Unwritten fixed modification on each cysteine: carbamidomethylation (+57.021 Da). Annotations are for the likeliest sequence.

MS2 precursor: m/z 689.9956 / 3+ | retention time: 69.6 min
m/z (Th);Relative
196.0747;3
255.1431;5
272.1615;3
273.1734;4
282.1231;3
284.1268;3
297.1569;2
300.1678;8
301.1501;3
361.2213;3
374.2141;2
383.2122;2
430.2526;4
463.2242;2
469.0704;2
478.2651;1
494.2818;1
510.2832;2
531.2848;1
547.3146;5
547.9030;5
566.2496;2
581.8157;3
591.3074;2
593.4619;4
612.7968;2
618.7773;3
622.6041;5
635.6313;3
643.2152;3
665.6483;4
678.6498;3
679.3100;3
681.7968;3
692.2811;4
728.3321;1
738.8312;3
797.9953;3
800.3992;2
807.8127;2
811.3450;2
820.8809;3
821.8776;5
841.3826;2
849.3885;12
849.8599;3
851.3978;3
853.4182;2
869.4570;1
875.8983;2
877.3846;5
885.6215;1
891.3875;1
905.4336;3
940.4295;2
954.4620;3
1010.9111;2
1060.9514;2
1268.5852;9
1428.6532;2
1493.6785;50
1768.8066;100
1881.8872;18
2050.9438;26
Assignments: y3 +YRR (494.2818); y12 (1493.6785); y13^2 +F (820.8809); y14^2 +G (849.3885); y15 +A (1768.8066); y16 +I (1881.8872); b2 +WI (300.1678); y5-17 (679.3100); y12-17^2 (738.8312); y15-18^2 (875.8983); internal PEG (284.1268)
What it could be:
  WIAGFPEGQEAWSDYRR (90%)
Mods: none
Calculated mass: 2066.9599 Da
Explained intensity: 54%
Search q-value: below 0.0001
Protein match: Susd and RagB outer membrane lipoprotein (SAMN05444388_10227, A0A1M5IBB6)
Location: 443-459
Precursor neutral mass: 2066.965 Da

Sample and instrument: Biological source: Flavobacterium johnsoniae. Outer membrane or OMV proteins digested by FASP with trypsin; nanoLC (C18 Aurora 25 cm, 60 min gradient) on timsTOF Pro with DDA-PASEF. Recorded for this sample: medium: CYE medium. Proteolysis was carried out with trypsin. Acquired on timsTOF Pro.